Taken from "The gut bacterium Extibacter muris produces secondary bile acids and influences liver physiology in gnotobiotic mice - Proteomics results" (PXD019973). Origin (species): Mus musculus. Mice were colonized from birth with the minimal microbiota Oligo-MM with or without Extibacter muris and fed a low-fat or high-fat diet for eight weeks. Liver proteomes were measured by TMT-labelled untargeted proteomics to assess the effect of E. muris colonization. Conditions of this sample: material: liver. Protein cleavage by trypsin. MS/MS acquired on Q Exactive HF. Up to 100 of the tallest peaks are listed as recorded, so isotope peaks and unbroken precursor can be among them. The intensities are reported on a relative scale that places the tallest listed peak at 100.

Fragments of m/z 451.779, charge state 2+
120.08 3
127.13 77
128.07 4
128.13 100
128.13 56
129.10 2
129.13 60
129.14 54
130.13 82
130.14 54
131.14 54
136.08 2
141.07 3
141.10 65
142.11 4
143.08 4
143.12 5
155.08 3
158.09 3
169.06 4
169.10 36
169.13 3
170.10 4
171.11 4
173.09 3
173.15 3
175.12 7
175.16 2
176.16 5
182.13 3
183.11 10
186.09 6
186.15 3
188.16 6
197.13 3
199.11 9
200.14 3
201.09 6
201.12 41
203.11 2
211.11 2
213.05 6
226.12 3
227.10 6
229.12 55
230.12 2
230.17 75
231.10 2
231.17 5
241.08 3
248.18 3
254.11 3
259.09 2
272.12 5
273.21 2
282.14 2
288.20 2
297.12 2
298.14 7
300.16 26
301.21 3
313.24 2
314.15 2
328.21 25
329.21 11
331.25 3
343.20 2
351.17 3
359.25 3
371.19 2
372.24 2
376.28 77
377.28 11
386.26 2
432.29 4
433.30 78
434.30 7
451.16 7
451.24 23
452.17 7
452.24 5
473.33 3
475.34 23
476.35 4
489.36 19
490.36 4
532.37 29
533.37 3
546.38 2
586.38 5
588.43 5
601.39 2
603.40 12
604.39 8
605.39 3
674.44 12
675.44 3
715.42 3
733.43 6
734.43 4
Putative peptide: VEAAVGK[TMT6plex]
How sure: 0.95
Elemental formula: C37[13C]4H72N9[15N]O12; Theoretical neutral mass: 901.5436 Da; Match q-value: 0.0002; Taxon: Mus musculus
Labelled peaks: 127.13 reporter ion, 128.13 reporter ion, 128.13 reporter ion, 129.13 reporter ion, 129.14 reporter ion, 130.13 reporter ion, 130.14 reporter ion, 131.14 reporter ion, 143.08 internal AA, 143.12 internal AV-CO, 171.11 internal AV, 173.09 internal EA-CO, 201.09 internal EA, 201.12 a2+, 211.11 b2-H2O+, 229.12 b2+, 230.12 b2+ isotope, 230.17 tag ion, 231.17 tag ion isotope, 254.11 internal EAA-H2O, 272.12 internal EAA, 282.14 b3-H2O+, 300.16 b3+, 343.20 a4+, 359.25 y1-NH3+, 371.19 b4+, 376.28 y1+, 377.28 y1+ isotope, 433.30 y2+, 434.30 y2+ isotope, 532.37 y3+, 533.37 y3+ isotope, 586.38 y4-NH3+, 603.40 y4+, 674.44 y5+, 675.44 y5+ isotope